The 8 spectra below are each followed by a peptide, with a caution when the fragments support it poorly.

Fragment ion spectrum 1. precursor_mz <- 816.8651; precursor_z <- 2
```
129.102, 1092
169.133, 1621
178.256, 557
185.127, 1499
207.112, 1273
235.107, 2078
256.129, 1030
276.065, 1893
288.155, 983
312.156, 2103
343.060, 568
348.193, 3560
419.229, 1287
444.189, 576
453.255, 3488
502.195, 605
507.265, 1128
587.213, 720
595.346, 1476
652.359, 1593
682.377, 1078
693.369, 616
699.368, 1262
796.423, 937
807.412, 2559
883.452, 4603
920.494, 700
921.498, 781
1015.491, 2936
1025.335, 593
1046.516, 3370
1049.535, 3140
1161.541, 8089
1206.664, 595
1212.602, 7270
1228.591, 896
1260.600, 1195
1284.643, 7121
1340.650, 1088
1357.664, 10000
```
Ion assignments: 185.127: y1, 276.065: b2, 312.156: int. DPV, 587.213: b5, 595.346: y5, 682.377: y6, 796.423: y7, 883.452: y8, 1046.516: y9, 1161.541: y10, 1260.600: y11, 1357.664: y12
Peptide: C[Carbamidomethyl]DPVDYSNSPEALR[Label:13C(6)15N(4)]
Estimated confidence: 99%
Precursor error: +1.9 ppm
Organism: Homo sapiens

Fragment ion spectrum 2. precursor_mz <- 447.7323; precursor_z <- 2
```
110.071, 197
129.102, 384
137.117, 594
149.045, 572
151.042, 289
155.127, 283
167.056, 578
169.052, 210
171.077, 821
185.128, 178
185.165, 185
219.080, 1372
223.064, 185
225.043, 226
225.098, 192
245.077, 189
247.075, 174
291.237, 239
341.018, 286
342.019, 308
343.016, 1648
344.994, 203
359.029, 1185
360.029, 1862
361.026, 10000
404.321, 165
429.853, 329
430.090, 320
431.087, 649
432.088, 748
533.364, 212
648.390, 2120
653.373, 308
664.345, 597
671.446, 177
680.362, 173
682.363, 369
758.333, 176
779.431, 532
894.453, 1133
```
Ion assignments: 137.117: y1-H2O, 155.127: y1, 219.080: a2, 247.075: b2, 291.237: y2, 404.321: y3, 533.364: y4, 648.390: y5, 779.431: y6, 894.453: prec
Peptide: DMDELK[Label:13C(6)15N(2)]K[Label:13C(6)15N(2)]
Estimated confidence: 99%
Precursor error: +0.1 ppm
Organism: Homo sapiens

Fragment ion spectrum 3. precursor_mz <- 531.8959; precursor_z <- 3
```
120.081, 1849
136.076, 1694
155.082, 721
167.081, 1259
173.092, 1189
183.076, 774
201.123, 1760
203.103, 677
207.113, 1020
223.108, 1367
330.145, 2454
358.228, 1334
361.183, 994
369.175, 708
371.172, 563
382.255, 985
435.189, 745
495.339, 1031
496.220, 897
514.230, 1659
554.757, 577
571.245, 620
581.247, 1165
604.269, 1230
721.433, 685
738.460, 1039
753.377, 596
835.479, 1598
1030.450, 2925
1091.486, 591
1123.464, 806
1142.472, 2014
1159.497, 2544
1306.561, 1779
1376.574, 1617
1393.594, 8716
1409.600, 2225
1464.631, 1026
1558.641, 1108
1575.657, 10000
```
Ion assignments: 120.081: immonium F, 136.076: immonium Y, 173.092: a2, 183.076: b2-H2O, 361.183: y3, 435.189: b4, 571.245: y9-H2O++, 1030.450: y8, 1142.472: y9-NH3, 1159.497: y9, 1306.561: y10, 1376.574: y11-NH3, 1393.594: y11, 1464.631: y12
Peptide: EASFEYLQNEGER, carrying a sodium ion in place of a proton (+21.982 Da) at an undetermined site
Estimated confidence: 85%

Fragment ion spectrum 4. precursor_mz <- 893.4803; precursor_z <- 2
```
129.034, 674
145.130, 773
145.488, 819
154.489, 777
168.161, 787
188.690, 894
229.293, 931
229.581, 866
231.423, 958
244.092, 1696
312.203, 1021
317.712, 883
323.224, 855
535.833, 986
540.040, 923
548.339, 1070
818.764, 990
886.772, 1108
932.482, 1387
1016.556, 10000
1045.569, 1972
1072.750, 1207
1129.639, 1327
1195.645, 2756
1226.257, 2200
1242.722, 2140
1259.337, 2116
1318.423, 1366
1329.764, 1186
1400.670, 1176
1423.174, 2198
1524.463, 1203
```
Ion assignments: 244.092: b2, 1016.556: y8, 1129.639: y9, 1242.722: y10, 1329.764: y11
Peptide: ENVNSLLPVFEEFLK[Label:13C(6)15N(2)]
Estimated confidence: 90%
Precursor error: +1.1 ppm
Organism: Homo sapiens

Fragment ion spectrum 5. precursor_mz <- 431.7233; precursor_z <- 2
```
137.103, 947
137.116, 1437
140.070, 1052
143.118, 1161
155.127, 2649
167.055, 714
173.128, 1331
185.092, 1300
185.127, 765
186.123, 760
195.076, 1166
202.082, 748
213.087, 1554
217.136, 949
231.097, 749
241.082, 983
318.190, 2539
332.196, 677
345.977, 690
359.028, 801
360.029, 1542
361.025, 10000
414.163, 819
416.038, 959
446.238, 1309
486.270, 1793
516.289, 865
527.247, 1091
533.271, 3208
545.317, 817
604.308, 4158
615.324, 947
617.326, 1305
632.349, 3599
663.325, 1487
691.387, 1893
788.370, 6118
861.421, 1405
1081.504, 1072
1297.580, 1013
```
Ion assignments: 137.116: y1-H2O, 155.127: y1, 213.087: b2-H2O, 231.097: b2, 318.190: y2, 414.163: b4-H2O, 527.247: b5-H2O, 545.317: y4, 615.324: y5-NH3, 632.349: y5
Peptide: ETSNLYK[Label:13C(6)15N(2)]
Estimated confidence: 99%
Precursor error: -0.3 ppm

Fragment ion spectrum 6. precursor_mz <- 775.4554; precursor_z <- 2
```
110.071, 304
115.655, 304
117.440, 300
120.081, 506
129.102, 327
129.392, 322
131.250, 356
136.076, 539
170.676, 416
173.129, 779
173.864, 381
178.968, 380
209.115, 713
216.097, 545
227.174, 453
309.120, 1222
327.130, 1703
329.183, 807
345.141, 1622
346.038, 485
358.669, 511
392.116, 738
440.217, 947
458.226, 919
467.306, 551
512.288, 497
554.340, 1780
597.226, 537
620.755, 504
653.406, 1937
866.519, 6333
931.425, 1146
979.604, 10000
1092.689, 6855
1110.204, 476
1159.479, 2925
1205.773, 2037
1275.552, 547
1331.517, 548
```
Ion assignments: 216.097: int. SQ, 227.174: int. LL, 327.130: b3-H2O, 329.183: int. SQL, 345.141: b3, 440.217: b4-H2O, 458.226: b4, 467.306: y4, 554.340: y5, 653.406: y6, 866.519: y8, 979.604: y9, 1092.689: y10, 1205.773: y11
Peptide: ESQLLLNVVSQLAK[Label:13C(6)15N(2)]
Estimated confidence: 99%
Precursor error: -0.3 ppm
Organism: Homo sapiens

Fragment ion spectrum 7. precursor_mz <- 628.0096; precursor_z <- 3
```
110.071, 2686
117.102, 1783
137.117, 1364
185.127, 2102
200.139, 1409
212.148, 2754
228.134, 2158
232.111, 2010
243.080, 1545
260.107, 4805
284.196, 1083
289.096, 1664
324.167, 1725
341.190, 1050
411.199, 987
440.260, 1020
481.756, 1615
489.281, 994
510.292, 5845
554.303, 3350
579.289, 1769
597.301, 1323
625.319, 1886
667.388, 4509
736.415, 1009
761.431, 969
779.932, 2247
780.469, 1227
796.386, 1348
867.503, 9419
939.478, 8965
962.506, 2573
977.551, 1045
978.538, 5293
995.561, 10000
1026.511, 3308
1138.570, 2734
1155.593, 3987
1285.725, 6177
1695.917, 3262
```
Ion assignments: 110.071: immonium H, 185.127: y1, 324.167: b3, 411.199: b4, 481.756: y8++, 510.292: y4, 579.289: b6-H2O, 597.301: b6, 625.319: y5, 736.415: y13++, 761.431: y6, 779.932: y14++, 962.506: y8, 1285.725: y11, 1695.917: y15
Peptide: SVHSSVPLLNSK[Label:13C(6)15N(2)]DPIDR[Label:13C(6)15N(4)]
Estimated confidence: 99%
Precursor error: -0.3 ppm
Organism: Homo sapiens

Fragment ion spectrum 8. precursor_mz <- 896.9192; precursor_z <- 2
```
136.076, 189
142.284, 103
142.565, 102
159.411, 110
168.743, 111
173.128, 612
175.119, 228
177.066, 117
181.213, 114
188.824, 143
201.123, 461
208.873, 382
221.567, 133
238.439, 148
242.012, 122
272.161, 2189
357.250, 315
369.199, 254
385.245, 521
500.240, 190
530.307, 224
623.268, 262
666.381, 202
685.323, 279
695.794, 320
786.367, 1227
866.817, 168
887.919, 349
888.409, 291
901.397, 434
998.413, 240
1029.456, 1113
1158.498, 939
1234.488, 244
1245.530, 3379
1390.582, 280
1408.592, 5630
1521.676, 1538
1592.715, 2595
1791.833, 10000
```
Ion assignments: 136.076: immonium Y, 173.128: a2, 175.119: y1, 201.123: b2, 272.161: b3, 357.250: a4, 369.199: y2, 385.245: b4, 500.240: y3, 623.268: y10++, 685.323: y5, 695.794: y11-H2O++, 786.367: y6, 887.919: prec-H2O++, 888.409: prec-NH3++, 901.397: y7, 1029.456: y8, 1158.498: y9, 1245.530: y10, 1390.582: y11-H2O, 1408.592: y11, 1521.676: y12, 1592.715: y13
Peptide: TVAIYSEQDTGQMH[Carbamidomethyl]R
Estimated confidence: 75%

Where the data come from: Species of origin: Homo sapiens. Digested with trypsin. The instrument used was Orbitrap Fusion Lumos. These are deconvoluted peaks, so an ion of higher charge, the precursor included, can appear at its 1+ m/z.